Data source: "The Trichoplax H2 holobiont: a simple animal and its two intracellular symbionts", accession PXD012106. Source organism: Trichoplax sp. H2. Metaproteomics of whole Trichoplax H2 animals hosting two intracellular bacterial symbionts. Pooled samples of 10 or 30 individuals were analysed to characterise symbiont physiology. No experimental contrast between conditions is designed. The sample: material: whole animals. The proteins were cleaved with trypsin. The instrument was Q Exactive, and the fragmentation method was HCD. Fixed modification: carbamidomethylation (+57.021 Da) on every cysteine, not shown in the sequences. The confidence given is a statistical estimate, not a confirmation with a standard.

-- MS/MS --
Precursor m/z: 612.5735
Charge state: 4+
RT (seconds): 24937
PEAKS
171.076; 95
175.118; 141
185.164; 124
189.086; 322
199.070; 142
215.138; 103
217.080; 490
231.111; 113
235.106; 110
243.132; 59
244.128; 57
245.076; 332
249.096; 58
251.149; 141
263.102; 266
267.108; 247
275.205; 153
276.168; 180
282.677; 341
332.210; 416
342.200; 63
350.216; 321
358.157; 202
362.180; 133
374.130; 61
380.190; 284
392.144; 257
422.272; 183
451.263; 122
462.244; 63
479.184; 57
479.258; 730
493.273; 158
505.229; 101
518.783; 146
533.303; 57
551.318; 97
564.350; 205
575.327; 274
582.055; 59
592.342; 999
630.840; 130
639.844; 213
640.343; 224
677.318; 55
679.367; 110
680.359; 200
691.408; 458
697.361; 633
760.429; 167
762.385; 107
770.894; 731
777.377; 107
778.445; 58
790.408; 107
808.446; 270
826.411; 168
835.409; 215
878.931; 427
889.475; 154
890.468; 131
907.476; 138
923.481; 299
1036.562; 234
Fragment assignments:
| m/z | ion |
|---|---|
| 275.205 | y2 |
| 422.272 | y3 |
| 551.318 | y4 |
| 680.359 | y5 |
| 808.446 | y6 |
| 923.481 | y7 |
| 462.244 | y7²⁺ |
| 1036.562 | y8 |
| 518.783 | y8²⁺ |
| 575.327 | y9²⁺ |
| 639.844 | y10²⁺ |
| 697.361 | y11²⁺ |
| 770.894 | y12²⁺ |
| 835.409 | y13²⁺ |
| 878.931 | y14²⁺ |
| 350.216 | b3 |
| 479.258 | b4 |
| 592.342 | b5 |
| 691.408 | b6 |
| 778.445 | b7 |
| 907.476 | b8 |
| 533.303 | y4-H2O |
| 630.840 | y10-H2O²⁺ |
| 762.385 | y12-NH3²⁺ |
| 826.411 | y13-H2O²⁺ |
| 332.210 | b3-H2O |
| 760.429 | b7-H2O |
| 889.475 | b8-H2O |
| 185.164 | a2 |
| 451.263 | a4 |
| 564.350 | a5 |
| 189.086 | int SE-CO |
| 199.070 | int SE-H2O |
| 215.138 | int EL-CO |
| 217.080 | int SE |
| 235.106 | int FD-CO |
| 243.132 | int EL |
| 244.128 | int DK |
| 245.076 | int DE |
| 249.096 | int HE-H2O |
| 251.149 | int LH |
| 263.102 | int FD |
| 267.108 | int HE |
| 276.168 | int FK |
| 342.200 | int ELV |
| 358.157 | int DEL |
| 362.180 | int LHE-H2O |
| 374.130 | int EFD-H2O |
| 380.190 | int LHE |
| 392.144 | int EFD |
| 493.273 | int LHEL |
| 505.229 | int FDEL |
| 640.343 | y10²⁺+i |
Best match: VLHELVSEFDELLDKEEFKK (prob. 99%)
Modifications: none
Formula: C112H175N25O36
Calculated mass: 2446.2632 Da
Matched intensity: 90%
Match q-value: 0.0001
From protein: adenylate cyclase (TRIADDRAFT_31746, B3S9N0)
Neutral mass: 2446.265 Da
Residues whose order the peaks leave open: V1-H3